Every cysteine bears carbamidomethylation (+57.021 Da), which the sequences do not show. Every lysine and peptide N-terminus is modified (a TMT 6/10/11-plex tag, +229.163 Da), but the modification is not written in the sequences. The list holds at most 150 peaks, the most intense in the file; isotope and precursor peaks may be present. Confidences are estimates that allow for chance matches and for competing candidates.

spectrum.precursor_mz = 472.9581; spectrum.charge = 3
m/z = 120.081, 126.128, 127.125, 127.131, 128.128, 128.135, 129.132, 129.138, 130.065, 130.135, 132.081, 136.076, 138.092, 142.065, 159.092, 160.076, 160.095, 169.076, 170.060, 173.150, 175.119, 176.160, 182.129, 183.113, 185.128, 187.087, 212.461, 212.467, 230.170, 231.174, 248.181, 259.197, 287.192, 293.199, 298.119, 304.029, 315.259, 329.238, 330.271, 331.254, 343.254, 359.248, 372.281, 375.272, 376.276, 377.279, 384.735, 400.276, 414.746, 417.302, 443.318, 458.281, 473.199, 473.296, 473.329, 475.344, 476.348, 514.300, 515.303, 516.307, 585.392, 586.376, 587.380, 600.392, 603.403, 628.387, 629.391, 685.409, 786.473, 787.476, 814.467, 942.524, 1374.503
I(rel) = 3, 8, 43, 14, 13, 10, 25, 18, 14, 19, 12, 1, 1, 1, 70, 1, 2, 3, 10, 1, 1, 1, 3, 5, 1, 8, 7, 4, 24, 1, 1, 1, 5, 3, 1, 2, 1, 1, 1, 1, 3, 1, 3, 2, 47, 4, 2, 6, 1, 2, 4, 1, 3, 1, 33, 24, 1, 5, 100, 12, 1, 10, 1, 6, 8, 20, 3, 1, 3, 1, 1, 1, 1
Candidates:
1) GLDLWQVK, 99%
PTMs: only the fixed ones; Formula: C61[13C]8H111N13[15N]2O16; Intensity explained: 78%; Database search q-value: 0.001; Observed mass: 1415.852 Da; Residues whose order the peaks leave open: none
Assigned peaks:
b_3: 515.30
immonium W: 159.09
y_1: 376.28
reporter ion: 127.13
reporter ion: 129.13
intact tag: 230.17
y_2: 475.34
b_4: 628.39
reporter ion: 130.14
reporter ion: 129.14
reporter ion: 127.13
reporter ion: 128.13
b_3+i: 516.31
reporter ion: 128.14
y_3-NH3: 586.38
y_3: 603.40
reporter ion: 126.13
b_2: 400.28
a_4: 600.39
b_1: 287.19
y_1+i: 377.28
b_4+i: 629.39
a_2: 372.28
a_5: 786.47
immonium W+i: 160.10
y_2+i: 476.35
y_3-NH3+i: 587.38
y_1-NH3: 359.25
y_3-H2O: 585.39
intact tag+i: 231.17
a_5+i: 787.48
b_6: 942.52
b_5: 814.47
a_1: 259.20

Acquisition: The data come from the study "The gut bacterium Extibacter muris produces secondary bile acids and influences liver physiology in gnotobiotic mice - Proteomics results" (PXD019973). Source organism: Mus musculus. Protease for the digest: trypsin. Run on Q Exactive HF.